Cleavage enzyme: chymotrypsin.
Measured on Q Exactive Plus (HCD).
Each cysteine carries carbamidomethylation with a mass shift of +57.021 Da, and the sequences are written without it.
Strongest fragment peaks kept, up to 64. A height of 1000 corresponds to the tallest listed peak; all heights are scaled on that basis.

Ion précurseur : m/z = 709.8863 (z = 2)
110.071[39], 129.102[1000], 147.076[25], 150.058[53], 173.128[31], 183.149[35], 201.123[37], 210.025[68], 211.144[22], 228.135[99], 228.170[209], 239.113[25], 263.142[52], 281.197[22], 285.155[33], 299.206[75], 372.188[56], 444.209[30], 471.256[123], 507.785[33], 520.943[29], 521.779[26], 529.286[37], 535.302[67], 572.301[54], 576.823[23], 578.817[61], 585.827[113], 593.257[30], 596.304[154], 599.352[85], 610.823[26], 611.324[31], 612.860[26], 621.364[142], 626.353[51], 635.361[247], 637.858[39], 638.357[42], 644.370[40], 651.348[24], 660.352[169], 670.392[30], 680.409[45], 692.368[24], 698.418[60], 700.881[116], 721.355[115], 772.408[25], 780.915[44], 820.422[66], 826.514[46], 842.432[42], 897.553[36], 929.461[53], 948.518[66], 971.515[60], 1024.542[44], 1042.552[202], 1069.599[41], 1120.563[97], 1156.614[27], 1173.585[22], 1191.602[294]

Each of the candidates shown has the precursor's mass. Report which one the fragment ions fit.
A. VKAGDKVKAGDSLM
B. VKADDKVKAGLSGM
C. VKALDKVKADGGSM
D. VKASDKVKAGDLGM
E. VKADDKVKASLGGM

Choice A (VKAGDKVKAGDSLM).

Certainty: high, 99%
Fragment ions: 150.058 -> y1, 263.142 -> y2, 593.257 -> y6, 721.355 -> y7, 820.422 -> y8, 948.518 -> y9, 1120.563 -> y11, 1191.602 -> y12, 596.304 -> y12(2+), 660.352 -> y13(2+), 228.170 -> b2, 299.206 -> b3, 471.256 -> b5, 599.352 -> b6, 698.418 -> b7, 826.514 -> b8, 897.553 -> b9, 1069.599 -> b11, 535.302 -> b11(2+), 578.817 -> b12(2+), 635.361 -> b13(2+), 1173.585 -> y12-18, 651.348 -> y13-18(2+), 211.144 -> b2-17, 281.197 -> b3-18, 680.409 -> b7-18, 626.353 -> b13-18(2+), 700.881 -> precursor-18(2+), 173.128 -> internal SL-28, 201.123 -> internal SL, 372.188 -> internal KAGD